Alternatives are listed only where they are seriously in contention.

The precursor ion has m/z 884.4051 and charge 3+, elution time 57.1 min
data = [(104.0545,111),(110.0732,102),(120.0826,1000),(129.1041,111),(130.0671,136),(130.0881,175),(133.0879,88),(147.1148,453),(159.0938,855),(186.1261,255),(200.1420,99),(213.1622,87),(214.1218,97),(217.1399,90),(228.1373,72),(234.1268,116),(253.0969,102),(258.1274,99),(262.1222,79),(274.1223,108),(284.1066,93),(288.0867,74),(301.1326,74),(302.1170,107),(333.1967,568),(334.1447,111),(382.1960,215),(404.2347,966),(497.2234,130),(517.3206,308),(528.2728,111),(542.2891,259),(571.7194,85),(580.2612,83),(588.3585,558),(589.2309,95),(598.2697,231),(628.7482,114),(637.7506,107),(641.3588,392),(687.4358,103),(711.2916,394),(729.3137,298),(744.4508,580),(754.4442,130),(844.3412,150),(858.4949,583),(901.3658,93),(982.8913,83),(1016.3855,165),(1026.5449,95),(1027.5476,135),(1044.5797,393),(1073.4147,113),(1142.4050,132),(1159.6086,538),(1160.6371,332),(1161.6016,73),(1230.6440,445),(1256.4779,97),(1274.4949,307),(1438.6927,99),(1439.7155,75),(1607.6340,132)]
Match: MIHDTMN[Deamidated]GDGSNFADWNGVAIAWK
Confidence: firm
Next best: nothing close
Mods: deamidation on N7
Theoretical neutral mass: 2650.1581 Da
Precursor error: +13.3 ppm
Backbone bonds with an ion: 20 of 23
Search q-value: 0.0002
Observed mass: 2650.193 Da
Ions assigned: 104.0545: immonium M, 110.0732: immonium H, 120.0826: immonium F, 129.1041: y1-H2O, 130.0881: y1-NH3, 147.1148: y1, 159.0938: immonium W, 217.1399: a2, 228.1373: int(GVA), 234.1268: int(NF-CO), 253.0969: int(HD), 258.1274: int(AW), 262.1222: int(NF), 274.1223: int(DW-CO), 288.0867: int(N[Deamidated]GD), 301.1326: int(WN), 302.1170: int(DW), 333.1967: y2, 334.1447: int(FAD), 382.1960: b3, 404.2347: y3, 497.2234: b4, 517.3206: y4, 571.7194: b11-H2O²⁺, 580.2612: b5-H2O, 588.3585: y5, 598.2697: b5, 628.7482: b12-H2O²⁺, 637.7506: b12²⁺, 711.2916: b13²⁺, 729.3137: b6, 744.4508: y7, 844.3412: b7, 858.4949: y8, 901.3658: b8, 982.8913: b18²⁺, 1016.3855: b9, 1027.5476: y9-NH3, 1044.5797: y9, 1073.4147: b10, 1159.6086: y10, 1230.6440: y11, 1256.4779: b12-H2O, 1274.4949: b12, 1607.6340: b15

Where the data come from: Sample conditions: material: bacterial cells; medium: meat simulation medium; time: exponential growth phase. Peptides were generated by digestion with trypsin. Note that the data were acquired on Q Exactive HF-X with HCD fragmentation.